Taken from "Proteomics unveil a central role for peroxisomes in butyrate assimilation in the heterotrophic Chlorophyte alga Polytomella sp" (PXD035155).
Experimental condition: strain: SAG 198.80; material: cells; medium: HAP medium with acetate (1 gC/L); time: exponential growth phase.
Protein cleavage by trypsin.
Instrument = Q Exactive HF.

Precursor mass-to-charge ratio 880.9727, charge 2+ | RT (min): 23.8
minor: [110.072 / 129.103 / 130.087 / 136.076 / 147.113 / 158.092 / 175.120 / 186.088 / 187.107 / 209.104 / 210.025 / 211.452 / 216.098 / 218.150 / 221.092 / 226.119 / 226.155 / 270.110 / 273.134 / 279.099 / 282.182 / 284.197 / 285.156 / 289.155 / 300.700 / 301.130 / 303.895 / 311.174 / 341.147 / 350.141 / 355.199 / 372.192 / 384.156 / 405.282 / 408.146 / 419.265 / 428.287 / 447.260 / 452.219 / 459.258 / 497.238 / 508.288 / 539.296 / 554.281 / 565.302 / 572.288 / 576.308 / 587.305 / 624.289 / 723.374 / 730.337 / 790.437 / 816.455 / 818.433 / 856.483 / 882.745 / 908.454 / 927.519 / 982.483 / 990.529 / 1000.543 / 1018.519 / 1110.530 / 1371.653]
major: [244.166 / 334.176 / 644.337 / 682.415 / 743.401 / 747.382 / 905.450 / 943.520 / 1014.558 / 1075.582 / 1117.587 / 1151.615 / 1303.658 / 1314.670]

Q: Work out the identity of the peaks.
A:
immonium H	110.072
y1-H2O	129.103
y1-NH3	130.087
immonium Y	136.076
y1	147.113
int. GQ-CO	158.092
int. GQ	186.088
int. HA	209.104
int. QS	216.098
b2	221.092
int. QP	226.119
y2-H2O	226.155
y2	244.166
int. YH-CO	273.134
int. GLI	284.197
int. VGQ	285.156
int. YH	301.130
b3	334.176
y3-NH3	355.199
a4	419.265
b4	447.260
y4	459.258
y11++	576.308
y5	587.305
y6	644.337
y7	743.401
b6	747.382
y15-H2O++	790.437
b7	818.433
y8	856.483
b8	905.450
y9	943.520
y10	1014.558
b9	1018.519
b10	1117.587
y11	1151.615
y12	1314.670

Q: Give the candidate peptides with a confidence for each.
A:
1. YGLIYHASLVGQSQPK: 0.99

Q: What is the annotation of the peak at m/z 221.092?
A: The signal at m/z 221.092 corresponds to b2, namely the first 2 residues (YG), charge 1+.

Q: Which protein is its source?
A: Nop domain-containing protein (PPAR00522_LOCUS10683, A0A7S0YG14, Polytomella parva), residues 335 to 350.